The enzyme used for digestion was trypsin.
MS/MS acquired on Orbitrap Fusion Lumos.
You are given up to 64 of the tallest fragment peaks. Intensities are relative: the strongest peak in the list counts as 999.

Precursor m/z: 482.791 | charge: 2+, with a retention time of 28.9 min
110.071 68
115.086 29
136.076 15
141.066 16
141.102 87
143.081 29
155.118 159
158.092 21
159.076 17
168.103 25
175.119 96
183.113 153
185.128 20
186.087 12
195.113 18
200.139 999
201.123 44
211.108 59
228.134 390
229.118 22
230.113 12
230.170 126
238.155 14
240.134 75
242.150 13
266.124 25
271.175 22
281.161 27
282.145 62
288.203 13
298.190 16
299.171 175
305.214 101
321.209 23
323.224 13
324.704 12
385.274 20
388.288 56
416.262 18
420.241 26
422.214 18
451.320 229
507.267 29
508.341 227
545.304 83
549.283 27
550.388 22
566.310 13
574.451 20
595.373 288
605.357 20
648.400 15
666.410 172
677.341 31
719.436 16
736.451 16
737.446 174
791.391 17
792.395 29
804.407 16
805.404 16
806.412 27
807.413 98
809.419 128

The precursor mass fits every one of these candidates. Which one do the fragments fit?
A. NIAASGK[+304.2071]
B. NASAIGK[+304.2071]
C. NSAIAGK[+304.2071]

Pick A, NIAASGK[+304.2071].

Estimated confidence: near certain
Annotation: 115.09 [int(AA-CO)] | 141.07 [int(AS-H2O)] | 143.08 [int(AA)] | 159.08 [int(AS)] | 185.13 [int(IA)] | 200.14 [a(2)+] | 211.11 [b(2)-NH3+] | 228.13 [b(2)+] | 230.11 [int(AAS)] | 271.18 [a(3)+] | 281.16 [b(3)-H2O+] | 282.15 [b(3)-NH3+] | 299.17 [b(3)+] | 305.21 [tag ion] | 324.70 [y(4)-H2O++] | 451.32 [y(1)+] | 508.34 [y(2)+] | 595.37 [y(3)+] | 648.40 [y(4)-H2O+] | 666.41 [y(4)+] | 719.44 [y(5)-H2O+] | 737.45 [y(5)+]